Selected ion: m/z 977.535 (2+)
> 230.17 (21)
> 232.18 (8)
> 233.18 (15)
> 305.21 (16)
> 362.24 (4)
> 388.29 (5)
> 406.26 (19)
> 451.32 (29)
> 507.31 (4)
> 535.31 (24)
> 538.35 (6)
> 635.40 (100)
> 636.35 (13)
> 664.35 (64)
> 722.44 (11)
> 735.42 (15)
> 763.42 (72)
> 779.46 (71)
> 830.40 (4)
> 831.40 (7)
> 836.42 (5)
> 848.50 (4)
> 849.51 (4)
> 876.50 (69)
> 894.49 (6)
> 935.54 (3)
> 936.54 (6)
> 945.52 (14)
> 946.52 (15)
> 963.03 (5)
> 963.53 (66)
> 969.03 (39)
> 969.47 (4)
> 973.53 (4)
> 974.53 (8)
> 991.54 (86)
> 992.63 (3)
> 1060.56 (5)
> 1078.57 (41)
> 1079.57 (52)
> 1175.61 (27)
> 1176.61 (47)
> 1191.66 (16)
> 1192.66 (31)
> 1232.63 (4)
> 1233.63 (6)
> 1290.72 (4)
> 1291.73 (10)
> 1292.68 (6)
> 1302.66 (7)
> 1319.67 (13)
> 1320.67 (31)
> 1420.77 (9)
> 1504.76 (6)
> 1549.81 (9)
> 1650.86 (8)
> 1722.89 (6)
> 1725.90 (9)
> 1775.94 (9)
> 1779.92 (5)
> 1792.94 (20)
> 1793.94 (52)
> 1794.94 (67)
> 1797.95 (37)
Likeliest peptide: (+304.21)-TEEVLSPDGSPSK(+304.21), almost certain
Elemental formula: C72[13C]14H142N16[15N]4O30
Calculated monoisotopic mass: 1953.0552 Da
From protein: Gamma-adducin (Add3, Q9QYB5)
Taxon: Mus musculus
Residues whose order the peaks leave open: none
Ions assigned:
| m/z | ion |
|---|---|
| 305.21 | intact tag |
| 406.26 | b1 |
| 451.32 | y1 |
| 507.31 | a2 |
| 535.31 | b2 |
| 538.35 | y2 |
| 635.40 | y3 |
| 636.35 | a3 |
| 664.35 | b3 |
| 722.44 | y4 |
| 735.42 | a4 |
| 763.42 | b4 |
| 779.46 | y5 |
| 848.50 | a5 |
| 849.51 | a5 isotope |
| 876.50 | b5 |
| 894.49 | y6 |
| 935.54 | a6 |
| 945.52 | b6-H2O |
| 946.52 | b6-H2O isotope |
| 963.53 | b6 |
| 973.53 | y7-H2O |
| 991.54 | y7 |
| 1060.56 | y8-H2O |
| 1078.57 | y8 |
| 1079.57 | y8 isotope |
| 1175.61 | b8 |
| 1191.66 | y9 |
| 1232.63 | b9 |
| 1233.63 | b9 isotope |
| 1290.72 | y10 |
| 1319.67 | b10 |

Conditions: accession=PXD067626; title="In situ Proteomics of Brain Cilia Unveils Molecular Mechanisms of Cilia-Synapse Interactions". Material from Mus musculus was analysed. The sample: extract: streptavidin-enriched biotinylated proteins; fraction: fraction 3. Protease used: trypsin. Spectra were acquired by HCD fragmentation.